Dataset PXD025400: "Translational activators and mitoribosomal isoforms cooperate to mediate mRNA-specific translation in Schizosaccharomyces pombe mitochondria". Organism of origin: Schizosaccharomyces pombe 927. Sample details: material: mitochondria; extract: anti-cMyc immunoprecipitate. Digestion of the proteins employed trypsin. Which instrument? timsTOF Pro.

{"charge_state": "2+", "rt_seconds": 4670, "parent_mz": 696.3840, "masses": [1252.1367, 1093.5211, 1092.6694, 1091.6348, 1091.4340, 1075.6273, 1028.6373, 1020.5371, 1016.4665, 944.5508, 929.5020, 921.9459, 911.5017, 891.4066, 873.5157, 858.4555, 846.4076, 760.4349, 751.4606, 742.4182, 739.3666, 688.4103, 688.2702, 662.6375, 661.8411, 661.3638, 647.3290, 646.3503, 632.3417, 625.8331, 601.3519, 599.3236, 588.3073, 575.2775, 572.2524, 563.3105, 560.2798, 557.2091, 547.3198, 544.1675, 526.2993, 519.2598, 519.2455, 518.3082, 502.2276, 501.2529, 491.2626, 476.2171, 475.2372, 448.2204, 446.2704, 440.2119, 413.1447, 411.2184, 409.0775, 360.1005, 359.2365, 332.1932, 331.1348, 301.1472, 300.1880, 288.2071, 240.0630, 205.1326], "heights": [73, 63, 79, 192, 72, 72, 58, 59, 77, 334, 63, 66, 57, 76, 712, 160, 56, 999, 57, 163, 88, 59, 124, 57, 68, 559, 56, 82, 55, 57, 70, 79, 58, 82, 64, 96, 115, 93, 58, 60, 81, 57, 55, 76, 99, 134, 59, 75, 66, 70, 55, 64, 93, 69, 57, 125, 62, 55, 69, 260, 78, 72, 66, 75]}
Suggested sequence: NSVFAIVSQSAIR
Confidence: 0.99
Also possible: none found
Modified residues: none
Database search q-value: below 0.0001
From protein: Iron-sulfur clusters transporter atm1, mitochondrial (atm1, O14286)
Protein positions: 184-196
Protein's organism: Schizosaccharomyces pombe
Residues the ladder does not order: N1-V3, S8-Q9, I12-R13
Matched peaks:
* 288.21 = y2
* 301.15 = b3
* 359.24 = y3
* 446.27 = y4
* 448.22 = b4
* 491.26 = a5
* 501.25 = b5-H2O
* 502.23 = b5-NH3
* 519.26 = b5
* 632.34 = b6
* 661.36 = y6
* 742.42 = y7-H2O
* 760.43 = y7
* 873.52 = y8
* 944.55 = y9
* 1091.63 = y10